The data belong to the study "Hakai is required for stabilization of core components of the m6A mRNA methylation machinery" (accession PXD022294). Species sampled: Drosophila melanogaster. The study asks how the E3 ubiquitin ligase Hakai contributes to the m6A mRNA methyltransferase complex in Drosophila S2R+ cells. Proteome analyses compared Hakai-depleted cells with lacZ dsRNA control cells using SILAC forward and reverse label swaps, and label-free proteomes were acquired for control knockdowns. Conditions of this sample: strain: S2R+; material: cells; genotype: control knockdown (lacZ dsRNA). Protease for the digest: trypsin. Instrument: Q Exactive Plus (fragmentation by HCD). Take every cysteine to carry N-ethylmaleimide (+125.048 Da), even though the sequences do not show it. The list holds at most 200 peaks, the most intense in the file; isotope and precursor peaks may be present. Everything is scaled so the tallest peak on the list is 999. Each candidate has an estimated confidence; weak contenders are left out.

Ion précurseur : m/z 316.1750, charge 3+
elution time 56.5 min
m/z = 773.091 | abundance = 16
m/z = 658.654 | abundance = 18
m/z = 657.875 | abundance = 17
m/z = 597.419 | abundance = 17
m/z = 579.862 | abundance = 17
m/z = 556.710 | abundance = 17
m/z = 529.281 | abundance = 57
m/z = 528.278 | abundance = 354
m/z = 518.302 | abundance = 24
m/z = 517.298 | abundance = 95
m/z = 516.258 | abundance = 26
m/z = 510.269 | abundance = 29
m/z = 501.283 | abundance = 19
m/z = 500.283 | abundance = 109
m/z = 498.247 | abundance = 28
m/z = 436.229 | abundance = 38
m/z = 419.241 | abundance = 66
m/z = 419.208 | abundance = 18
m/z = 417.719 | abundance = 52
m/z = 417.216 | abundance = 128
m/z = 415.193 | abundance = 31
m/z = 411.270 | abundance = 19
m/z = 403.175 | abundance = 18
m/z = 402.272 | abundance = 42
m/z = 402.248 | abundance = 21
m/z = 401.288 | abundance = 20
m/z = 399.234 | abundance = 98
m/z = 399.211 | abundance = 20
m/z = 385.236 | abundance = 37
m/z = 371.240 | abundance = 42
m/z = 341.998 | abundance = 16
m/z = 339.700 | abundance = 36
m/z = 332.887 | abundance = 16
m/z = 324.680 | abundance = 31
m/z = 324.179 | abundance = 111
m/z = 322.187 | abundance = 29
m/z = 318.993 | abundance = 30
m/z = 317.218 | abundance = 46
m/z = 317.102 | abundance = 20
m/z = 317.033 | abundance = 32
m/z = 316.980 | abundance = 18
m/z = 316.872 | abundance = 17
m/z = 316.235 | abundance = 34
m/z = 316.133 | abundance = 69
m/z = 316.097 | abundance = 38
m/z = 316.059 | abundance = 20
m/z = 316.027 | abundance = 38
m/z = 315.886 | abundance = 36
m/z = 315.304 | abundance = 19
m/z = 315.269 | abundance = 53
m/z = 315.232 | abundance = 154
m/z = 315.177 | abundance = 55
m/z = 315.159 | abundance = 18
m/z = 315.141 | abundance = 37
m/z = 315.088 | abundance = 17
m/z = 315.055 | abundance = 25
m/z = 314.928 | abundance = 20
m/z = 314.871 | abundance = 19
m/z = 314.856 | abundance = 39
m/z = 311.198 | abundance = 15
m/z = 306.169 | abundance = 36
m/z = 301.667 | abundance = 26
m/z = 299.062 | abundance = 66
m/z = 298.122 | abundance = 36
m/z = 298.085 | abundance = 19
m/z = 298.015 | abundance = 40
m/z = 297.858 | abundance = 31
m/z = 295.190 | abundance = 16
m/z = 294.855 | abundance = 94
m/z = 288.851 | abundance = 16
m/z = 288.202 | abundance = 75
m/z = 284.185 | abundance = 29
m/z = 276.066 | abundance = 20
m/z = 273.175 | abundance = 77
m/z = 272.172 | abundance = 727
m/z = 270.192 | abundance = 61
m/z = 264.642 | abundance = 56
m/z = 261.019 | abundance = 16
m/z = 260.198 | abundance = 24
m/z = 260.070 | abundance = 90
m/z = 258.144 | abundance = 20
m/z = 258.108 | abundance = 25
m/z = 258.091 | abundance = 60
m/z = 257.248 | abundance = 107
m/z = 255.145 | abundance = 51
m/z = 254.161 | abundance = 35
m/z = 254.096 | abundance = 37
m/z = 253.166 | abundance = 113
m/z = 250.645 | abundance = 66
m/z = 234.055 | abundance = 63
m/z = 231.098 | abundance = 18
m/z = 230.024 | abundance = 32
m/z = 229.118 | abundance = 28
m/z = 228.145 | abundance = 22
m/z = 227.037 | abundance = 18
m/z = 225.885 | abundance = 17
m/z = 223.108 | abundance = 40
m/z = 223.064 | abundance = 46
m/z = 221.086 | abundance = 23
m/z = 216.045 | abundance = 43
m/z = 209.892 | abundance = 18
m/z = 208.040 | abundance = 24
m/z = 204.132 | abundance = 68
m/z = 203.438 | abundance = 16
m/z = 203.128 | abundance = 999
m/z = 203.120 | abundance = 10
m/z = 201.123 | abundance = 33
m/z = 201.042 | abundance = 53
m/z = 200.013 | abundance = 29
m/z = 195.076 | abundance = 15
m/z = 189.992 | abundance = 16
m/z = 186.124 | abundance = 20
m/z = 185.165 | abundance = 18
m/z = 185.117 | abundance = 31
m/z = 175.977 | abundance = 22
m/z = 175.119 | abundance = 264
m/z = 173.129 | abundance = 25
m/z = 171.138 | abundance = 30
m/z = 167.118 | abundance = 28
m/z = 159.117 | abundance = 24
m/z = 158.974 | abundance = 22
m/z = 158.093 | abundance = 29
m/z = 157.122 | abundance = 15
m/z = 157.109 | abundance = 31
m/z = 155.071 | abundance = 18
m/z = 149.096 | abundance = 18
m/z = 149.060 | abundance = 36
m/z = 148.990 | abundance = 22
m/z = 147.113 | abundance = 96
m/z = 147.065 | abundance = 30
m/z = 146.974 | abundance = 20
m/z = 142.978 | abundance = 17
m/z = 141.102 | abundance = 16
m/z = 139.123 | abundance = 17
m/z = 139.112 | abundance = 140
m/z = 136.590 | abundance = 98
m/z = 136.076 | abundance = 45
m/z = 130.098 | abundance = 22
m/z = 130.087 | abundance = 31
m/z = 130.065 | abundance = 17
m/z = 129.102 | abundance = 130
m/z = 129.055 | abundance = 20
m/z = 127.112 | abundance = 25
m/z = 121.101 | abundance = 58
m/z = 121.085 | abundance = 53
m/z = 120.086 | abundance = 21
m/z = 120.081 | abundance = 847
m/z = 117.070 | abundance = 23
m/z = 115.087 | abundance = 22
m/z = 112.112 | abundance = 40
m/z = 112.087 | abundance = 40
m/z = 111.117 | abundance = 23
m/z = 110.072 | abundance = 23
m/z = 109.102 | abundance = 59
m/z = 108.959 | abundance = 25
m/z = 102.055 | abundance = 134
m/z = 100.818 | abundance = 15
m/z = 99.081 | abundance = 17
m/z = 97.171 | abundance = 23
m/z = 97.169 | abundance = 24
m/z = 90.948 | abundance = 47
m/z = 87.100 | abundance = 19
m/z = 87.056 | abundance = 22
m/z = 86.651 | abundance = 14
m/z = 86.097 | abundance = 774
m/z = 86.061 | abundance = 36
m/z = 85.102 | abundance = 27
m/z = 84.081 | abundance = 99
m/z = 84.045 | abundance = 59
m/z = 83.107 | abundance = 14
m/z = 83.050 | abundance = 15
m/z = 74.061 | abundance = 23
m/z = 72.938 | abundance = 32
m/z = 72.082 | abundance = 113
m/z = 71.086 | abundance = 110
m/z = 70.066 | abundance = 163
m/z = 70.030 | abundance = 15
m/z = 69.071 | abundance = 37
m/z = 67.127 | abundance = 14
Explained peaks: 175.119 y1 +R | 272.172 y2 +P | 136.590 y2^2 | 419.241 y3 +F | 417.216 y6^2 +REE | 270.192 b2 +LR | 399.234 b3 +E | 528.278 b4 +E | 264.642 b4^2 | 157.109 y1-H2O | 158.093 y1-NH3 | 254.161 y2-H2O | 255.145 y2-NH3 | 253.166 b2-NH3 | 510.269 b4-H2O | 371.240 a3 | 500.283 a4 | 415.193 REE internal | 70.066 imm. P | 84.045 imm. E-H2O | 86.097 imm. L/I | 102.055 imm. E | 112.087 imm. R-NH3 | 120.081 imm. F | 87.100 imm. L/I isotope | 121.085 imm. F isotope | 273.175 y2 isotope | 417.719 y6^2 isotope | 501.283 a4 isotope | 529.281 b4 isotope
Sequence: LREEFPR
Certainty: 99%
Alternative assignments: none
Mods: none | Chemical formula: C42H67N13O12 | Calculated monoisotopic mass: 945.5032 Da | Precursor mass error: -0.0 ppm | Share of listed intensity explained: 43% | Source protein: Not1, isoform H (Not1, A0A0B4LEZ3) | Location: 213-219 | Taxon: Drosophila melanogaster | Neutral mass: 945.503 Da | Order not fixed by the main ion series: none